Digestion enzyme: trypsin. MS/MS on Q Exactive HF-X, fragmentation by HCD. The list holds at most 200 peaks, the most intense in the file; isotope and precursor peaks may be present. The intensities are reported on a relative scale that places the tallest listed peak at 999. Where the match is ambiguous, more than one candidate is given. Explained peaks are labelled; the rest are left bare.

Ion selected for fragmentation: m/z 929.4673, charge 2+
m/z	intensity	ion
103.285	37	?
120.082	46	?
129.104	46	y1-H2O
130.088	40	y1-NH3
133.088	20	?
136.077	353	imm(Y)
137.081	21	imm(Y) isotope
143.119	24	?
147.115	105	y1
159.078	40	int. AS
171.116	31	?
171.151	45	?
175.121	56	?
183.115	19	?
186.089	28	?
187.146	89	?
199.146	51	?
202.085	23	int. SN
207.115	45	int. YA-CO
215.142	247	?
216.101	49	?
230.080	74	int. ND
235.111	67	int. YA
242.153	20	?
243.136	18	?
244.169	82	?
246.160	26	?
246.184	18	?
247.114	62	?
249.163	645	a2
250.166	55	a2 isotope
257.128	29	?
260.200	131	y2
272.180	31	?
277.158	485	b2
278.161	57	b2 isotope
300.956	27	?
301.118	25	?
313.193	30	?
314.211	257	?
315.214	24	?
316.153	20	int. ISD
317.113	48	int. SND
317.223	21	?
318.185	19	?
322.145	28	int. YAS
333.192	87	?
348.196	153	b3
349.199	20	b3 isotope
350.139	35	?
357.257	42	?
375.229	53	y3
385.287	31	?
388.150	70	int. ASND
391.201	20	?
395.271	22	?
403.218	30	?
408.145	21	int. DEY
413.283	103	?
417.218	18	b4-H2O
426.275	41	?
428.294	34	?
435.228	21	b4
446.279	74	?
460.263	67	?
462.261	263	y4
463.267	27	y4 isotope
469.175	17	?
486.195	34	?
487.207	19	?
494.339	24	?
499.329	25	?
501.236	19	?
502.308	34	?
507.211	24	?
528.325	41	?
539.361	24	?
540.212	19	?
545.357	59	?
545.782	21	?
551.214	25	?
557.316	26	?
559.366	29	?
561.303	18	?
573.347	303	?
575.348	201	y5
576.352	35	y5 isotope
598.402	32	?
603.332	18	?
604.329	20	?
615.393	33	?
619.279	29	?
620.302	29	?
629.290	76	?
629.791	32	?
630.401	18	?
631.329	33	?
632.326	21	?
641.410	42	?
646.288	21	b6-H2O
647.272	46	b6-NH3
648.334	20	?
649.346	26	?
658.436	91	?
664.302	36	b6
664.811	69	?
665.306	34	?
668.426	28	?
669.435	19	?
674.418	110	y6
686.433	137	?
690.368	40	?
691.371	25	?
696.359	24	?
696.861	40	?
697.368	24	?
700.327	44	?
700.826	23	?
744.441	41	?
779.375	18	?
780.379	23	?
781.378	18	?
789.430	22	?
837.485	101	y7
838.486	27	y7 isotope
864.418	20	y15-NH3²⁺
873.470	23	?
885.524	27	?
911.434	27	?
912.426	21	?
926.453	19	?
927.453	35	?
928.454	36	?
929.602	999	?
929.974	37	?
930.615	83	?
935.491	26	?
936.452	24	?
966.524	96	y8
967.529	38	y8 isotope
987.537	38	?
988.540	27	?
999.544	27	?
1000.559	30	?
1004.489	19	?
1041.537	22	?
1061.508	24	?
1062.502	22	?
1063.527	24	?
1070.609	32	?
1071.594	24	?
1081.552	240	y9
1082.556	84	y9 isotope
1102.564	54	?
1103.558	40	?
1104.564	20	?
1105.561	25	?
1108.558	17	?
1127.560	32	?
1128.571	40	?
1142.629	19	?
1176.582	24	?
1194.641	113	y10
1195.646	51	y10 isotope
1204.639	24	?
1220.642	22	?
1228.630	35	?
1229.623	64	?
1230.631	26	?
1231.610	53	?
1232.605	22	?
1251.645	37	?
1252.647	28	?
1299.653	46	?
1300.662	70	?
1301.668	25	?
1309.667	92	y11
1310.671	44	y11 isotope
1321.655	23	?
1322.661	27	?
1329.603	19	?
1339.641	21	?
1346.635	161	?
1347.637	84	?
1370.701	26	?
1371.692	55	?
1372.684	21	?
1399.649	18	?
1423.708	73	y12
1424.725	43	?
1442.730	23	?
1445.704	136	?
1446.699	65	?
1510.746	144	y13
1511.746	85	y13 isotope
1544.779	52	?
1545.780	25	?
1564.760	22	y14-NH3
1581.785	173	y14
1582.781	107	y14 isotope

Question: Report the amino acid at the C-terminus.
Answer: Lysine (K)

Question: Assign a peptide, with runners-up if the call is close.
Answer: IYASNDLDEYVISDLK
Estimated confidence: 99%
Likely interfering peptide: TLVVVDEDNENAILSAR [z=2] - y1 175.121, b2 215.142, y2 246.160, b3 314.211, y3 333.192, b4 413.283, y4 446.279, y5 559.366, y6 630.401, y7 744.441, y9 987.537, y10 1102.564, y11 1231.610, y12 1346.635, y13 1445.704, y14 1544.779